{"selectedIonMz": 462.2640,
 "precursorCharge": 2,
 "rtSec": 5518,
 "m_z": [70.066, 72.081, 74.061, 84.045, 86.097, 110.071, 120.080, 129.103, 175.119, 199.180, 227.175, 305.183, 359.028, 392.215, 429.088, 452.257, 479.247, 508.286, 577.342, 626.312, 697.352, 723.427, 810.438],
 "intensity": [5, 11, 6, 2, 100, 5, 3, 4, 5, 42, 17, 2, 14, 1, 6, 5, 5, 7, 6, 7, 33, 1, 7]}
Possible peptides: {"ILAFSSTGK": 0.50, "LLAFSSTGK": 0.50}
The I/L forms fit the peaks equally well.
Measured neutral mass: 922.513 Da
Identified fragments, assuming the first: immonium T at 74.061, immonium L/I at 86.097, immonium F at 120.080, y1-H2O at 129.103, a2 at 199.180, b2 at 227.175, y3 at 305.183, y4 at 392.215, y5 at 479.247, y6 at 626.312, y7 at 697.352, y8 at 810.438

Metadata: The sample originates from Pseudomonas putida KT2440. Sample details: strain: PaW85 (KT2440 isogenic); material: whole cells; genotype: rluA deletion; medium: M9 glucose + casamino acids; time: mid-log phase. Protein digestion was performed with trypsin. Measured on LTQ Orbitrap XL.